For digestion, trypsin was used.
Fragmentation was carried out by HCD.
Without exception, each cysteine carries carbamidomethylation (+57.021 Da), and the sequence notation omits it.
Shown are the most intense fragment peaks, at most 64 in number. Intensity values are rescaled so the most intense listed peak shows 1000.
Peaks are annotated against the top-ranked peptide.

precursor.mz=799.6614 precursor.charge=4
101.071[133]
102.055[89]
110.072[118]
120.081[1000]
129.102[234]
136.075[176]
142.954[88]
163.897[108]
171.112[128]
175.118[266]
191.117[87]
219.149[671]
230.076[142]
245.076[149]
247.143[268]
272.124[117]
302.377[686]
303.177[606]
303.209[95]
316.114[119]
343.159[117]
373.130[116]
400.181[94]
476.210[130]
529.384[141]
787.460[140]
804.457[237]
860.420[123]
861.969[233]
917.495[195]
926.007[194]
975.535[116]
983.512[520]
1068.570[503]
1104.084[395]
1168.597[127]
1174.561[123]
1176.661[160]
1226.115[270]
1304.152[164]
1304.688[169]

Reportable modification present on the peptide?
No modifications to list.

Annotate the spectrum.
[(175.12, "y1"), (303.21, "y2"), (529.38, "y4"), (787.46, "y6"), (1176.66, "y9"), (804.46, "y13++"), (861.97, "y14++"), (926.01, "y15++"), (983.51, "y16++"), (1068.57, "y18++"), (1104.08, "y19++"), (1168.60, "y20++"), (1226.12, "y21++"), (1304.15, "y23++"), (247.14, "b2"), (476.21, "b4"), (860.42, "b8"), (917.50, "y15-NH3++"), (219.15, "a2"), (171.11, "int(LG)"), (230.08, "int(ND)"), (245.08, "int(DE)"), (272.12, "int(GVD)"), (316.11, "int(DEA)"), (343.16, "int(NDL)"), (373.13, "int(DEAG)"), (400.18, "int(NDLG)"), (101.07, "immonium Q"), (102.06, "immonium E"), (120.08, "immonium F")]

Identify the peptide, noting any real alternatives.
FVNDLGVDEAGIDQDGVFKEFLEEIIKR
Certainty: 0.99

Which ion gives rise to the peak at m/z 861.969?
The ion observed at m/z 861.969 is y14++. It represents the last 14 residues (DGVFKEFLEEIIKR), charge 2+.

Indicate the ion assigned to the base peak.
It is immonium F at m/z 120.081: the immonium ion of phenylalanine.